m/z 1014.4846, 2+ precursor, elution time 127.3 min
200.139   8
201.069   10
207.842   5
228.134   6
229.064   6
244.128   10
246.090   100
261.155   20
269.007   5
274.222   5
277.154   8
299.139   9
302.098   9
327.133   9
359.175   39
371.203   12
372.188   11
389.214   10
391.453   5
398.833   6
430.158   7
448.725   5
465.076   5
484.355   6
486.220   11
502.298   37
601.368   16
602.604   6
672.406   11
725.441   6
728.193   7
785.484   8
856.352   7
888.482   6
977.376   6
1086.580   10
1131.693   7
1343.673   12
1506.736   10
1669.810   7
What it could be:
* MNIYYEQDADLAVLQNK	90%
Modifications: none
Calculated mass: 2026.9670 Da
Precursor mass error: -6.1 ppm
Measured neutral mass: 2026.955 Da
Fragment ions:
y2 261.16
y3 389.21
y4 502.30
y5 601.37
y6 672.41
y7 785.48
y10 1086.58
y12 1343.67
y13 1506.74
y14 1669.81
b2 246.09
b3 359.18
y2-NH3 244.13
y3-H2O 371.20
y3-NH3 372.19
b2-NH3 229.06
int. NI-CO 200.14
int. NI 228.13
int. IY 277.15
int. YY-CO 299.14
int. DAD 302.10
int. YY 327.13
int. QDAD 430.16

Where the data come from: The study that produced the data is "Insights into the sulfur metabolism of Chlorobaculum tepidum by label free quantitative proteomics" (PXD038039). The sample was obtained from Chlorobaculum tepidum TLS. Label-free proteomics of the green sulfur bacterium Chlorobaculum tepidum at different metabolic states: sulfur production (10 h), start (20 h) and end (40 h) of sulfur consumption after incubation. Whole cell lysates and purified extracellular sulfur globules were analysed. Experimental condition: material: whole cell lysate; time: 20 hours post incubation. Proteins were digested with trypsin. These are HCD spectra.